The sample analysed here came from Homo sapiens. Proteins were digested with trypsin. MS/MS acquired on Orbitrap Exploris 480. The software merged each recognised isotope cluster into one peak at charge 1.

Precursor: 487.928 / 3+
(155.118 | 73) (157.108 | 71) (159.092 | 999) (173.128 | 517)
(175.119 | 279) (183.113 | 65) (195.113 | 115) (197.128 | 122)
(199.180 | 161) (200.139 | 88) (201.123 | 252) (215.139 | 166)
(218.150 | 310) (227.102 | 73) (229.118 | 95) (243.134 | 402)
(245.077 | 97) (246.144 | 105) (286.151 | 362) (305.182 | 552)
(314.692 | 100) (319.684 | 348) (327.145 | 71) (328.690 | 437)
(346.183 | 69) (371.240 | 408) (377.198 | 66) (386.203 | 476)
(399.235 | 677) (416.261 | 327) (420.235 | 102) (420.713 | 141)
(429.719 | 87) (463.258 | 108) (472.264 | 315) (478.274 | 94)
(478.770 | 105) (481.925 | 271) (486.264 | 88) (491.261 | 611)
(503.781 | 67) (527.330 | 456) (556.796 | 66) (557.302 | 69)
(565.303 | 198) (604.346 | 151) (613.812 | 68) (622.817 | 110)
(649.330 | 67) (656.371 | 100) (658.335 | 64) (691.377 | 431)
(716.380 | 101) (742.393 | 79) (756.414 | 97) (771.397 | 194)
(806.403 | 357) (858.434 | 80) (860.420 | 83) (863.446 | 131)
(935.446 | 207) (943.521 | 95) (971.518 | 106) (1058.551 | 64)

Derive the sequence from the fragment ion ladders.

The precursor sits at m/z 487.928 with charge 3+, so the neutral mass is 1460.762 Da.

We read the y series from the C-terminus, starting from water plus a proton (19.018):
y2 218.150: +199.132 = possibly A + K (order not shown)
y3 305.182: +87.032 = S
y4 491.261: +186.079 = W
y5 604.346: +113.085 = L/I
y6 691.377: +87.031 = S
y7 806.403: +115.026 = D
y8 935.446: +129.043 = E
Last y ion to MH+: 526.32 = a gap that this step does not resolve

b ions read from the N-terminal end; the starting point is a proton (1.007):
b2 286.151: +285.144 = possibly E + R, or V + W (order not shown)
b3 399.235: +113.084 = L/I
b4 527.330: +128.095 = K
b5 656.371: +129.041 = E
b6 771.397: +115.026 = D
b7 858.434: +87.037 = S
b8 971.518: +113.084 = L/I

Sequence with mass gaps: [285.144]LKEDSLWS[199.132]. I and L are not distinguished.

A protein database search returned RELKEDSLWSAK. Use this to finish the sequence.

The gap of 285.144 is RE, calculated 285.144.
The gap of 199.132 is AK, calculated 199.132.
Peptide mass: 1460.762 Da (calculated).

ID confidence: 99%
Assigned peaks: y2 +AK (218.150) | y3 +S (305.182) | y4 +W (491.261) | y5 +L (604.346) | y6 +S (691.377) | y7 +D (806.403) | y8 +E (935.446) | b2 +RE (286.151) | b3 +L (399.235) | b4 +K (527.330) | b5 +E (656.371) | b5++ (328.690) | b6 +D (771.397) | b6++ (386.203) | b7 +S (858.434) | b7++ (429.719) | b8 +L (971.518) | b8++ (486.264) | b10++ +WS (622.817) | b11++ +A (658.335) | y2-H2O (200.139) | y2-NH3 (201.123) | b5-H2O++ (319.684) | b6-H2O++ (377.198) | b7-H2O++ (420.713) | b10-H2O++ (613.812) | b11-H2O++ (649.330) | a3 (371.240) | a8 (943.521) | parent-H2O+++ (481.925) | internal EL-CO (215.139) | internal EL (243.134) | internal ED (245.077) | W immonium (159.092)